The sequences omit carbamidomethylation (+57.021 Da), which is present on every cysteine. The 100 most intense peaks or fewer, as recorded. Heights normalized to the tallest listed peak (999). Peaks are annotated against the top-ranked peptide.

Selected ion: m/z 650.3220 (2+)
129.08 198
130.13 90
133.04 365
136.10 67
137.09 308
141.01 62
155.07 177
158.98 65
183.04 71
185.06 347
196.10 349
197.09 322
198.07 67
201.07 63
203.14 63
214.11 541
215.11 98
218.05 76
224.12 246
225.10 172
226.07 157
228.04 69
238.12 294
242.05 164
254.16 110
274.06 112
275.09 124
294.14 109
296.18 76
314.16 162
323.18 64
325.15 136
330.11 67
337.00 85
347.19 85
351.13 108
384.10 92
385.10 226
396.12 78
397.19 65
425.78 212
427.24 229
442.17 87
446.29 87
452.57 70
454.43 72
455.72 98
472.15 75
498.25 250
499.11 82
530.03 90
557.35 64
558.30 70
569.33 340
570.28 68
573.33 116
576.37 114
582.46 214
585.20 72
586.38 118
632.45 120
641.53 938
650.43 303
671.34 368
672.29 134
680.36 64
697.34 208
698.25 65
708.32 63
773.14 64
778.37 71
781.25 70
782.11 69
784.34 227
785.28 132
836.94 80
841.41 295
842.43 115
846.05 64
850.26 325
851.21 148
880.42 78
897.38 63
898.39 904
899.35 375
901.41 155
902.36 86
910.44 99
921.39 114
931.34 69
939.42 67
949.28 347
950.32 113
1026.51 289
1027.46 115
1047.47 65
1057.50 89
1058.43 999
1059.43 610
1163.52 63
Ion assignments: 185.06 y1; 214.11 a2; 224.12 b2-H2O; 242.05 b2; 296.18 y2-H2O; 314.16 y2; 384.10 b3-H2O; 385.10 b3-NH3; 427.24 y3; 442.17 b4-NH3; 498.25 y4; 569.33 y5; 570.28 y5+i; 585.20 b6-H2O; 586.38 y11²⁺; 641.53 precursor-H2O²⁺; 680.36 y6-NH3; 697.34 y6; 698.25 y6+i; 784.34 y7 or b8-H2O; 841.41 y8; 842.43 y8+i; 880.42 y9-H2O; 898.39 y9; 899.35 y9+i; 1058.43 y10; 1059.43 y10+i
Matches:
#1 QLCGGSQAAIER[Label:13C(6)15N(4)] (confident, 99%)
Modifications: a heavy SILAC label on R12 | Organism: Homo sapiens

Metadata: The origin of the sample is Homo sapiens. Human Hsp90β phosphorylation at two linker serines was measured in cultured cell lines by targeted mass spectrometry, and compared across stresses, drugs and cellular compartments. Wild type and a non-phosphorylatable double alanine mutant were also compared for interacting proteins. The mass spectrometer was Orbitrap Fusion. Fragments were measured at unit resolution, so match them within 0.5 m/z.